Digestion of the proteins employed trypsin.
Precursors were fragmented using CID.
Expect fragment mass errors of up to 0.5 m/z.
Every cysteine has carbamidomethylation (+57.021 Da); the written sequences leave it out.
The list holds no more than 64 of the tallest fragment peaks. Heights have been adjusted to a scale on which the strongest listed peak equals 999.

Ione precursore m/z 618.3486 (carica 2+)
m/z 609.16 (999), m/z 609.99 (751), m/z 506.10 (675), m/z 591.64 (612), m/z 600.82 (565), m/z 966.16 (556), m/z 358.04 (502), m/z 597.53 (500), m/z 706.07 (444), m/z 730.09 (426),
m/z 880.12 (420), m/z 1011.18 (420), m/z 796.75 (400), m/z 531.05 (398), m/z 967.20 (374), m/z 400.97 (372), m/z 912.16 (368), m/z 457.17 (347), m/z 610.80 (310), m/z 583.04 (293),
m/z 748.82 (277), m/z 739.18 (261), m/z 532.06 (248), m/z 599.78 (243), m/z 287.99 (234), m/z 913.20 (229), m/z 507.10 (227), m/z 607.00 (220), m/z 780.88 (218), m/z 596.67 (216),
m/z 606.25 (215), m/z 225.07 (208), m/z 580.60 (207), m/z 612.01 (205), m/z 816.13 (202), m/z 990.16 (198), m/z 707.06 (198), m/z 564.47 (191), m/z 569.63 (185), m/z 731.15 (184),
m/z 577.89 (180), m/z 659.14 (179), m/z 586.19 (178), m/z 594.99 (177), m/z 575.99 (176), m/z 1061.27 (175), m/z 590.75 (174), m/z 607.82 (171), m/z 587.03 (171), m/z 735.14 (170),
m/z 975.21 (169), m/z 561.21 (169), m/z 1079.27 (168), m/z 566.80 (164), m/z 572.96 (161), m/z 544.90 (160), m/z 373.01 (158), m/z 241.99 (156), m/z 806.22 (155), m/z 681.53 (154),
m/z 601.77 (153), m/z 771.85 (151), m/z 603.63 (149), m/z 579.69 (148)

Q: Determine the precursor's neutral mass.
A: Taking the proton mass 1.00728 off the m/z and then multiplying by 2 gives 1234.683 Da.

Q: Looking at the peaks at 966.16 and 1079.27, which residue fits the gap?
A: gap=113.11; residue=leucine or isoleucine (L/I); residue mass=113.08

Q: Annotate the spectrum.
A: y4 = 506.10, y6 = 706.07, y8 = 966.16, y9 = 1079.27, b6 = 730.09, b8 = 990.16, b9 = 1061.27, b5-H2O = 583.04, a2 = 241.99, b9++ or y9-H2O++ = 531.05, p-H2O++ = 609.16, y4 iso1 = 507.10, y6 iso1 = 707.06, b6 iso1 = 731.15, y8 iso1 = 967.20

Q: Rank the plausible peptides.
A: RIPYAELFAR
Est. probability: 95%
Runners-up: nothing close